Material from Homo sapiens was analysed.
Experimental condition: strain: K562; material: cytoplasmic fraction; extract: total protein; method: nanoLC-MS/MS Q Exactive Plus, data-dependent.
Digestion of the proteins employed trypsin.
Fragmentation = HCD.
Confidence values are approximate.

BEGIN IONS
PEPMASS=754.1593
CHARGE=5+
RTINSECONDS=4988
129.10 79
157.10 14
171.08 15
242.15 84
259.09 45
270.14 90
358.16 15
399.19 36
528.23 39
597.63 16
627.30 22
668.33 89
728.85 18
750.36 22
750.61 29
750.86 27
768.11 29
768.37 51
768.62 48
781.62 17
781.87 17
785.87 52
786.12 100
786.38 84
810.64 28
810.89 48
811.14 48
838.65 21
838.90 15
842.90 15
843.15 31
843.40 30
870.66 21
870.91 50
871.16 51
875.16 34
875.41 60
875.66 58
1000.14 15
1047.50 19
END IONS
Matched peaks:
- y1-H2O, 129.10
- b2, 171.08
- a3, 242.15
- b3, 270.14
- int(VEE), 358.16
- b4, 399.19
- b5, 528.23
- y17 3+, 597.63
- b6, 627.30
- y19 3+, 668.33
- y29 3+, 1000.14
- y31 3+, 1047.50
Best candidate: (ac)-AGVEEVAASGSHLNGDLDPDDREEGAASTAEEAAKKK
Confidence in the match: 0.60
Could also be: other (0.40)